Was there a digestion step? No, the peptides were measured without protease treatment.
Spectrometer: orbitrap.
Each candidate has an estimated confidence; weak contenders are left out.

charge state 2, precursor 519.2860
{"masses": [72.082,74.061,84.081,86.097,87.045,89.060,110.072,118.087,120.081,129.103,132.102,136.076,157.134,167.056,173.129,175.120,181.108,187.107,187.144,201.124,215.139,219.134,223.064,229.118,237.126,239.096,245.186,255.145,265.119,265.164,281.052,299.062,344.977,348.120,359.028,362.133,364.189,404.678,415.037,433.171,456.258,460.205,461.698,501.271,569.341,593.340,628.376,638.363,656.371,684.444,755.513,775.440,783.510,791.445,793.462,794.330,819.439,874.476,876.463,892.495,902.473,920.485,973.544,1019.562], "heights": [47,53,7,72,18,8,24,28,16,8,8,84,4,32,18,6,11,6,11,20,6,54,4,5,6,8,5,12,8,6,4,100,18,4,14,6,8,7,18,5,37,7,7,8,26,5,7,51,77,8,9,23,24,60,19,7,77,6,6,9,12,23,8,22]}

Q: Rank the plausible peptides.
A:
1. RIADLSYTV | near certain, 99%

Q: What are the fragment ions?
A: 72.082 V immonium, 74.061 T immonium, 86.097 L/I immonium, 118.087 y1, 136.076 Y immonium, 201.124 y2-H2O, 219.134 y2, 229.118 internal DL, 265.119 internal YT, 364.189 y3-H2O, 456.258 b4, 569.341 b5, 628.376 a6, 638.363 b6-H2O, 656.371 b6, 791.445 a7, 819.439 b7, 892.495 a8, 902.473 b8-H2O, 920.485 b8

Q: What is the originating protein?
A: Centrosomal protein of 120 kDa (CEP120, Q8N960), residues 592 to 600.

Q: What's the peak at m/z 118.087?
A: The ion y1 gives the peak at m/z 118.087; it corresponds to the last residue (V), charge 1+.

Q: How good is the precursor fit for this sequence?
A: The theoretical value, m/z 519.2849, yields a relative error of +2.1 ppm.

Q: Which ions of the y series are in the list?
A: y1 and y2.